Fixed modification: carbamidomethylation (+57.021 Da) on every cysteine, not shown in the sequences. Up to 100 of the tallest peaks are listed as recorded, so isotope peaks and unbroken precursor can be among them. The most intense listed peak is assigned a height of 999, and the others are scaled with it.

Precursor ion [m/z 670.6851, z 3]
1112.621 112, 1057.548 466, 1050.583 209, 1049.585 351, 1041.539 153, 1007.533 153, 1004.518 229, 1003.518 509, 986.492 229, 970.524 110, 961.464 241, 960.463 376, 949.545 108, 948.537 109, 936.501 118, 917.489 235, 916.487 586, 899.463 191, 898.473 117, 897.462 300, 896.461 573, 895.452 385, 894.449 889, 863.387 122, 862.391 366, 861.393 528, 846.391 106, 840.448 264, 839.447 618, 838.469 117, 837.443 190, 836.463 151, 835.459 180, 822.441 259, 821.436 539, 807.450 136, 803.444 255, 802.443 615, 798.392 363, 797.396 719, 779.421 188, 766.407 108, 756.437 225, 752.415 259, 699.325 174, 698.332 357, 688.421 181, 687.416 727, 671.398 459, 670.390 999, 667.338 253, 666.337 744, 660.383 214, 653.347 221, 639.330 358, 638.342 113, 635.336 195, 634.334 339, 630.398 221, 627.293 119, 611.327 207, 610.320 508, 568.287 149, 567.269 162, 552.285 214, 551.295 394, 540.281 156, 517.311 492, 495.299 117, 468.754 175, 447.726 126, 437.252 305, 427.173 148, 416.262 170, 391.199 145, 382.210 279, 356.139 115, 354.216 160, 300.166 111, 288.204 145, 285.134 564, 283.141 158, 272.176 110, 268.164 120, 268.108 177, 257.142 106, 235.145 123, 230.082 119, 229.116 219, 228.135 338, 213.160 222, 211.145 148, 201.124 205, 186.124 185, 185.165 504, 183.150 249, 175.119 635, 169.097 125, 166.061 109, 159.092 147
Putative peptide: FHPAGGVLDLSNN(deam)GLTQLR (0.99)
Calculated mass: 2009.0330 Da; Mass error: +0.2 ppm; Cleavages seen: 14 of 18; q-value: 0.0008; Protein match: Uncharacterized protein (A0A8R1WG48); Residues: 451-469; Taxon: Bombyx mori
Peak annotations:
* 175.119 = y1
* 257.142 = a2
* 283.141 = PAGG internal
* 285.134 = b2
* 288.204 = y2
* 382.210 = PAGGV internal
* 416.262 = y3
* 447.726 = b9++
* 517.311 = y4
* 567.269 = b6
* 630.398 = y5
* 638.342 = a7
* 666.337 = b7
* 667.338 = b7 13C
* 687.416 = y6
* 688.421 = y6 13C
* 779.421 = b8
* 802.443 = y7
* 803.444 = y7 13C
* 894.449 = b9
* 895.452 = b9 13C
* 899.463 = y8-NH3
* 916.487 = y8
* 917.489 = y8 13C
* 986.492 = y9-NH3
* 1003.518 = y9
* 1004.518 = y9 13C
* 1007.533 = b10

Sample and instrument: The sample originates from Bombyx mori. Cleavage enzyme: trypsin. Acquired on Orbitrap Exploris 480 with HCD.